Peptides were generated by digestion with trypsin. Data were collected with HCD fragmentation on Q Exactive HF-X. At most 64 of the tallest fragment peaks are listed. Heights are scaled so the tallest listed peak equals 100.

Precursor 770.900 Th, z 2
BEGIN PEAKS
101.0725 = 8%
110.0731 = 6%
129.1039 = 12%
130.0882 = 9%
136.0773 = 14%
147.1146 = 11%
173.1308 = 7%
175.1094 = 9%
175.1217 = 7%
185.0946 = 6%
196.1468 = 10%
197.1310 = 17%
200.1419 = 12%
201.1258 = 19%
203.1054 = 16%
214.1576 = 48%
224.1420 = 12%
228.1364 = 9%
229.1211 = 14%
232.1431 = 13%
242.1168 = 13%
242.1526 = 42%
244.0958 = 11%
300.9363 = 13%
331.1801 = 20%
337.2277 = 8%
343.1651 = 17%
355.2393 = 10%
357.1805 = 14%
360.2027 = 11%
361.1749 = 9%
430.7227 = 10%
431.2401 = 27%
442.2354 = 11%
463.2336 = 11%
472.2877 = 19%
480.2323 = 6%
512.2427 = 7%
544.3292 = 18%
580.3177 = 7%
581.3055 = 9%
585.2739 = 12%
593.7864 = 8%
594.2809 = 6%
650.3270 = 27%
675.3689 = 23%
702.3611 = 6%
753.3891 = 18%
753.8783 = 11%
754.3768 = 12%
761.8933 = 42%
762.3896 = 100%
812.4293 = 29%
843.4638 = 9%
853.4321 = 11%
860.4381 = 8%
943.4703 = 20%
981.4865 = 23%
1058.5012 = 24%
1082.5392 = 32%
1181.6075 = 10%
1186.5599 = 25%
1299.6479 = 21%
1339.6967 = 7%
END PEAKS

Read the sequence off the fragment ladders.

A precursor at m/z 770.900 with charge 2+ means a neutral mass of 1539.785 Da.

y ions read from the C-terminal end; the starting point is water plus a proton (19.018):
y1 175.1217: +156.1039 = R
y2 232.1431: +57.0214 = G
y3 360.2027: +128.0596 = Q
y4 431.2401: +71.0374 = A
y5 544.3292: +113.0891 = L/I
y6 675.3689: +131.0397 = M
y7 812.4293: +137.0604 = H
y8 943.4703: +131.0410 = M
y9 1058.5012: +115.0309 = D
y10 1186.5599: +128.0587 = Q
y11 1299.6479: +113.0880 = L/I
Delta mass, final y ion to intact peptide (MH+): 241.14 = possibly L/I + Q

b ladder from the N-terminus, baseline proton = 1.007:
b2 242.1526: +241.1453 = possibly L/I + Q
b3 355.2393: +113.0867 = L/I

These singly charged ions give only part of the sequence: <241.1453>LQDMHMLAQGR. Leu and Ile weigh the same, so both are written L.

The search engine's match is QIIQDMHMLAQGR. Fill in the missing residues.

The gap of 241.1453 is QI, calculated 241.143.
Peptide mass: 1539.765 Da (calculated).

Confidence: secure
Fragment annotation: 101.0725 [a1], 110.0731 [H immonium], 175.1217 [y1], 214.1576 [a2], 224.1420 [b2-H2O], 232.1431 [y2], 242.1526 [b2], 244.0958 [internal QD], 337.2277 [b3-H2O], 355.2393 [b3], 357.1805 [internal IQD], 360.2027 [y3], 431.2401 [y4], 544.3292 [y5], 580.3177 [b5-H2O], 581.3055 [b5-NH3], 585.2739 [y10-NH3++], 593.7864 [y10++], 650.3270 [y11++], 675.3689 [y6], 761.8933 [parent-H2O++], 762.3896 [parent-NH3++], 812.4293 [y7], 943.4703 [y8], 1058.5012 [y9], 1186.5599 [y10], 1299.6479 [y11]